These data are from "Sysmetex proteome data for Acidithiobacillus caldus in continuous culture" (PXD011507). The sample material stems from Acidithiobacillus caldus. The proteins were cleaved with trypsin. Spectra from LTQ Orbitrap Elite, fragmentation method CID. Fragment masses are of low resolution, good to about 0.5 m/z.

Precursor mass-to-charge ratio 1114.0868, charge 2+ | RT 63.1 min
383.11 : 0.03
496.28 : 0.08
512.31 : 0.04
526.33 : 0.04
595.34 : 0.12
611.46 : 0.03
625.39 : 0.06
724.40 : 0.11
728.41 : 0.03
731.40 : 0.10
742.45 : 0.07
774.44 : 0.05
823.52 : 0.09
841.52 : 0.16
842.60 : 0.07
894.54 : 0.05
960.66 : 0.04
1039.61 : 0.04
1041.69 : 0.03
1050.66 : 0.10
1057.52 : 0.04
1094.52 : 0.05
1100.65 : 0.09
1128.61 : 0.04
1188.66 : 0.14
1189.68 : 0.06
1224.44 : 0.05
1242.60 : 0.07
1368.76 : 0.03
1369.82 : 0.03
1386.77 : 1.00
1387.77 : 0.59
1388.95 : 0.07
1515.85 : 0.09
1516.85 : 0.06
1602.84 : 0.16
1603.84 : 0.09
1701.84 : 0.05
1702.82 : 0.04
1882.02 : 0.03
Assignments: 1386.77 [y13], 1387.77 [y13+i], 841.52 [b8], 1602.84 [y15], 1188.66 [y11], 1603.84 [y15+i], 1515.85 [y14], 823.52 [b8-H2O], 842.60 [b8+i], 625.39 [b6], 1189.68 [y11+i], 1516.85 [y14+i], 774.44 [y7], 1701.84 [y16], 1039.61 [b10], 1057.52 [y20(2+)], 1702.82 [y16+i], 526.33 [b5], 960.66 [y9], 1368.76 [y13-H2O], 1369.82 [y13-H2O+i], 1882.02 [b18]
Candidates, best first:
  IALVEVSEPTPMSVDAELAQK, probability 90%
Modified residues: none
Precursor error: +6.1 ppm
Backbone bonds with an ion: 9 of 20
Source protein: Uncharacterized protein (BAE27_11015, A0A1E7YL00)
Location: 69-89
Order taken from the database: A2-E5, P9-T10, P11-M12, S13-V14, D15-L18, A19-K21